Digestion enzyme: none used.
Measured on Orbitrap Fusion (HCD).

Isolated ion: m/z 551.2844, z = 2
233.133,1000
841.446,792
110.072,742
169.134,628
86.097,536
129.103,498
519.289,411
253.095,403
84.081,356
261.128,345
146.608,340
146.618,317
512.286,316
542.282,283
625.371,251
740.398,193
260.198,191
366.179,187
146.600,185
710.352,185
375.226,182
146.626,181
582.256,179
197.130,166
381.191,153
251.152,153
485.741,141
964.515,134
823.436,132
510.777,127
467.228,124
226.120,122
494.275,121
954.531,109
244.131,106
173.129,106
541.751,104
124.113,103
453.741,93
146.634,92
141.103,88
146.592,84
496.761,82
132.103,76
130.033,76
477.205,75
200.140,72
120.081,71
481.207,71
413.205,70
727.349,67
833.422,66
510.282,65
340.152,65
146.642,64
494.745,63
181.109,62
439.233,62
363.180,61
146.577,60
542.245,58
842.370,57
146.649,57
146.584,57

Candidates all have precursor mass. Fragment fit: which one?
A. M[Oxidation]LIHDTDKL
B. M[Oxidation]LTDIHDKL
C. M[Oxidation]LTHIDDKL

The answer is M[Oxidation]LTDIHDKL, option B.

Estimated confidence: 99%
Annotation: [(132.103, "y1"), (260.198, "y2"), (375.226, "y3"), (512.286, "y4"), (625.371, "y5"), (740.398, "y6"), (841.446, "y7"), (954.531, "y8"), (261.128, "b2"), (477.205, "b4"), (727.349, "b6"), (842.370, "b7"), (485.741, "b8 2+"), (494.275, "y4-H2O"), (823.436, "y7-H2O"), (197.130, "b2-CH4SO"), (413.205, "b4-CH4SO"), (233.133, "a2"), (519.289, "p-CH4SO 2+"), (542.282, "p-H2O 2+"), (244.131, "internal DK"), (251.152, "internal IH"), (253.095, "internal HD"), (366.179, "internal DIH"), (381.191, "internal HDK"), (467.228, "internal TDIH"), (481.207, "internal DIHD"), (84.081, "K-NH3 immonium"), (86.097, "L/I immonium"), (110.072, "H immonium")]